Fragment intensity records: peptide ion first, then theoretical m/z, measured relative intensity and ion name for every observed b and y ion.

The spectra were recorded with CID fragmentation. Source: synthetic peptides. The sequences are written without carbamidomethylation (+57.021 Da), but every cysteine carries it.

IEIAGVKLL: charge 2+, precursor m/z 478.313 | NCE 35
• 236.678 — 1 (y4(2+))
• 243.134 — 73 (b2)
• 245.186 — 8 (y2)
• 265.189 — 1 (y5(2+))
• 356.218 — 32 (b3)
• 356.224 — 32 (b7(2+))
• 357.250 — 17 (y7(2+))
• 373.281 — 30 (y3)
• 412.766 — 8 (b8(2+))
• 421.771 — 4 (y8(2+))
• 427.255 — 30 (b4)
• 472.349 — 5 (y4)
• 484.277 — 1 (b5)
• 529.371 — 53 (y5)
• 583.345 — 24 (b6)
• 600.408 — 53 (y6)
• 711.440 — 11 (b7)
• 713.492 — 100 (y7)
• 824.524 — 11 (b8)
• 842.535 — 3 (y8)

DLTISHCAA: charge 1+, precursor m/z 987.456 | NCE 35
• 321.123 — 5 (y3)
• 330.166 — 1 (b3)
• 443.250 — 1 (b4)
• 458.182 — 23 (y4)
• 530.282 — 2 (b5)
• 545.214 — 40 (y5)
• 658.298 — 13 (y6)
• 667.341 — 24 (b6)
• 759.345 — 19 (y7)
• 827.372 — 100 (b7)
• 872.429 — 29 (y8)
• 898.409 — 88 (b8)

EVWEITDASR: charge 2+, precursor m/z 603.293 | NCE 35
• 175.119 — 2 (y1)
• 229.118 — 5 (b2)
• 262.151 — 6 (y2)
• 275.135 — 2 (y5(2+))
• 333.188 — 7 (y3)
• 396.198 — 1 (y7(2+))
• 415.198 — 4 (b3)
• 448.215 — 28 (y4)
• 489.238 — 52 (y8(2+))
• 538.772 — 2 (y9(2+))
• 544.240 — 14 (b4)
• 549.263 — 100 (y5)
• 657.324 — 15 (b5)
• 662.347 — 47 (y6)
• 758.372 — 6 (b6)
• 791.389 — 30 (y7)
• 873.399 — 2 (b7)
• 944.436 — 3 (b8)
• 977.469 — 29 (y8)
• 1031.468 — 4 (b9)
• 1076.537 — 1 (y9)

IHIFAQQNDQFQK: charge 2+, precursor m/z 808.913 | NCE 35
• 251.150 — 39 (b2)
• 275.171 — 3 (y2)
• 364.234 — 64 (b3)
• 390.188 — 1 (y6(2+))
• 419.732 — 1 (b7(2+))
• 422.240 — 14 (y3)
• 454.217 — 1 (y7(2+))
• 511.303 — 14 (b4)
• 518.246 — 1 (y8(2+))
• 534.267 — 6 (b9(2+))
• 550.298 — 25 (y4)
• 553.765 — 1 (y9(2+))
• 582.340 — 27 (b5)
• 598.296 — 3 (b10(2+))
• 627.299 — 1 (y10(2+))
• 665.325 — 12 (y5)
• 671.831 — 5 (b11(2+))
• 683.841 — 12 (y11(2+))
• 710.398 — 28 (b6)
• 735.860 — 14 (b12(2+))
• 752.371 — 51 (y12(2+))
• 779.368 — 32 (y6)
• 838.457 — 18 (b7)
• 907.427 — 26 (y7)
• 952.500 — 9 (b8)
• 1035.485 — 31 (y8)
• 1067.527 — 31 (b9)
• 1106.522 — 61 (y9)
• 1195.585 — 18 (b10)
• 1253.591 — 100 (y10)
• 1342.654 — 14 (b11)
• 1366.675 — 79 (y11)
• 1470.712 — 11 (b12)
• 1503.734 — 1 (y12)

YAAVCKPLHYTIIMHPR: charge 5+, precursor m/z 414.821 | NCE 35
• 137.082 — 1 (y3(3+))
• 175.119 — 1 (y1)
• 205.119 — 1 (y3(2+))
• 218.457 — 1 (y5(3+))
• 235.108 — 6 (b2)
• 256.151 — 1 (y6(3+))
• 270.639 — 1 (y4(2+))
• 272.172 — 4 (y2)
• 306.145 — 1 (b3)
• 327.181 — 1 (y5(2+))
• 344.188 — 3 (y8(3+))
• 347.516 — 2 (b9(3+))
• 383.723 — 3 (y6(2+))
• 389.875 — 2 (y9(3+))
• 395.699 — 1 (b7(2+))
• 401.871 — 1 (b10(3+))
• 405.213 — 1 (b4)
• 409.231 — 1 (y3)
• 434.247 — 2 (y7(2+))
• 435.553 — 1 (b11(3+))
• 452.241 — 1 (b8(2+))
• 459.920 — 100 (y11(3+))
• 473.248 — 3 (b12(3+))
• 502.618 — 5 (y12(3+))
• 515.779 — 6 (y8(2+))
• 520.771 — 1 (b9(2+))
• 540.271 — 4 (y4)
• 565.244 — 1 (b5)
• 584.308 — 2 (y9(2+))
• 588.985 — 5 (y14(3+))
• 600.309 — 1 (b15(3+))
• 602.303 — 1 (b10(2+))
• 632.660 — 1 (b16(3+))
• 636.343 — 1 (y16(3+))
• 640.850 — 1 (y10(2+))
• 652.826 — 1 (b11(2+))
• 653.355 — 1 (y5)
• 689.377 — 2 (y11(2+))
• 693.339 — 1 (b6)
• 709.368 — 1 (b12(2+))
• 753.424 — 1 (y12(2+))
• 765.911 — 2 (b13(2+))
• 766.439 — 2 (y6)
• 833.439 — 1 (y13(2+))
• 867.487 — 1 (y7)
• 903.476 — 1 (b8)
• 1030.550 — 1 (y8)
• 1040.535 — 1 (b9)

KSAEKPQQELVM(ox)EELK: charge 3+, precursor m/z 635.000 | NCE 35
• 195.123 — 1 (y3(2+))
• 216.134 — 1 (b2)
• 260.197 — 4 (y2)
• 287.171 — 1 (b3)
• 333.162 — 1 (y5(2+))
• 382.697 — 1 (y6(2+))
• 385.214 — 1 (b7(2+))
• 389.239 — 1 (y3)
• 416.214 — 1 (b4)
• 439.239 — 1 (y7(2+))
• 449.243 — 1 (b8(2+))
• 503.760 — 1 (y8(2+))
• 513.764 — 2 (b9(2+))
• 518.282 — 1 (y4)
• 544.309 — 2 (b5)
• 567.789 — 1 (y9(2+))
• 570.306 — 3 (b10(2+))
• 619.841 — 3 (b11(2+))
• 641.362 — 1 (b6)
• 665.317 — 3 (y5)
• 680.345 — 2 (y11(2+))
• 693.358 — 1 (b12(2+))
• 744.392 — 4 (y12(2+))
• 757.880 — 2 (b13(2+))
• 764.386 — 6 (y6)
• 769.420 — 2 (b7)
• 808.914 — 3 (y13(2+))
• 822.401 — 9 (b14(2+))
• 844.432 — 18 (y14(2+))
• 877.470 — 5 (y7)
• 878.943 — 8 (b15(2+))
• 887.948 — 100 (y15(2+))
• 897.479 — 1 (b8)
• 1006.513 — 3 (y8)
• 1026.521 — 1 (b9)
• 1134.571 — 1 (y9)
• 1139.605 — 1 (b10)
• 1238.674 — 1 (b11)
• 1262.630 — 1 (y10)
• 1359.682 — 4 (y11)
• 1385.709 — 1 (b12)

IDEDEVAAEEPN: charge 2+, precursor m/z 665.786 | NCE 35
• 229.118 — 1 (b2)
• 230.114 — 23 (y2)
• 358.161 — 3 (b3)
• 359.156 — 35 (y3)
• 473.188 — 3 (b4)
• 488.199 — 28 (y4)
• 559.236 — 100 (y5)
• 602.230 — 14 (b5)
• 630.273 — 80 (y6)
• 701.299 — 56 (b6)
• 729.341 — 17 (y7)
• 772.336 — 80 (b7)
• 843.373 — 41 (b8)
• 858.384 — 4 (y8)
• 972.416 — 75 (b9)
• 973.411 — 24 (y9)
• 1101.458 — 17 (b10)
• 1102.453 — 6 (y10)
• 1217.480 — 1 (y11)

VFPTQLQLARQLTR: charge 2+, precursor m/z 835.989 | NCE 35
• 247.144 — 2 (b2)
• 276.167 — 3 (y2)
• 344.197 — 2 (b3)
• 389.251 — 4 (y3)
• 429.269 — 2 (y7(2+))
• 445.245 — 2 (b4)
• 493.299 — 2 (y8(2+))
• 517.309 — 18 (y4)
• 549.841 — 4 (y9(2+))
• 573.303 — 3 (b5)
• 613.870 — 11 (y10(2+))
• 641.867 — 4 (b11(2+))
• 664.394 — 5 (y11(2+))
• 673.410 — 7 (y5)
• 686.387 — 7 (b6)
• 698.409 — 2 (b12(2+))
• 712.920 — 100 (y12(2+))
• 744.448 — 6 (y6)
• 786.454 — 14 (y13(2+))
• 814.446 — 45 (b7)
• 857.532 — 4 (y7)
• 927.530 — 4 (b8)
• 985.590 — 5 (y8)
• 998.567 — 3 (b9)
• 1098.674 — 4 (y9)
• 1154.668 — 15 (b10)
• 1226.733 — 3 (y10)
• 1282.727 — 5 (b11)
• 1327.781 — 1 (y11)
• 1395.811 — 9 (b12)
• 1424.833 — 4 (y12)
• 1496.858 — 28 (b13)
• 1571.902 — 1 (y13)